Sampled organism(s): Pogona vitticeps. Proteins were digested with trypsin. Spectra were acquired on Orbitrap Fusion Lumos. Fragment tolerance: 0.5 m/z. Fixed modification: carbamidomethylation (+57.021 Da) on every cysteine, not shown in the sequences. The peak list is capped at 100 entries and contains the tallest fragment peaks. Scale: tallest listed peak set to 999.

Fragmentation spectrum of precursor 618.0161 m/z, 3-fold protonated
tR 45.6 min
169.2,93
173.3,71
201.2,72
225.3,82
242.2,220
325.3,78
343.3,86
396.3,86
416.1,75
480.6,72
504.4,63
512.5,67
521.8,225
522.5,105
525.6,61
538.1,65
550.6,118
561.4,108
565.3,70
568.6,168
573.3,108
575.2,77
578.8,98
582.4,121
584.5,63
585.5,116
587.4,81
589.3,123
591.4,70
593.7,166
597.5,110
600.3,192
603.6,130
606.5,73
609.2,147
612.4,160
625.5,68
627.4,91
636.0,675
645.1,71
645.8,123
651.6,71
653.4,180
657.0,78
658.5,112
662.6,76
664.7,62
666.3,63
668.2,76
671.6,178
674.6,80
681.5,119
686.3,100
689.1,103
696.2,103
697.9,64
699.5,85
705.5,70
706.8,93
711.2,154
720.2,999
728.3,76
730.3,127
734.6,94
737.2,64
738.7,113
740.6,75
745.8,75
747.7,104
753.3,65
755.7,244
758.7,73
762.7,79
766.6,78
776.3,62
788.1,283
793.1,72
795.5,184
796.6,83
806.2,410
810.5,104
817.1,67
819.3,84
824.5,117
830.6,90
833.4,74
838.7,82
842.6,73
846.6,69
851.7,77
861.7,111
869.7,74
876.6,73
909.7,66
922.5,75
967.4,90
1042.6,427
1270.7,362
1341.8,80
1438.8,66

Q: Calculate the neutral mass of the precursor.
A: With 1.00728 as the proton mass, (m/z − 1.00728) × 3 = 1851.026 Da.

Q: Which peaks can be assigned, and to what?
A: y13^2 720.2, y11^2 636.0, y9 1042.6, y15^2 806.2, y11 1270.7, y14^2 755.7, y9^2 521.8, b2 242.2, y12^2 671.6, prec-18^3 612.4, y5 589.3, b6 582.4, b8 810.5, y7 830.6, b4-18 396.3, b3 343.3, y6-18 699.5, y10^2 587.4, y12 1341.8, b3-18 325.3, b6-17 565.3, y13 1438.8

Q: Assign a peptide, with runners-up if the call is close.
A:
1. LQTAPAPMPDLKNIKSK [confident, 99%]

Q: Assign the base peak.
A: That peak, m/z 720.2, is y13^2: the last 13 residues (PAPMPDLKNIKSK), charge 2+.

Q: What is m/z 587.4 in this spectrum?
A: m/z 587.4 is y10^2: the last 10 residues (MPDLKNIKSK), charge 2+.

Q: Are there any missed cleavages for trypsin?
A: It contains 2, located after K12 and K15.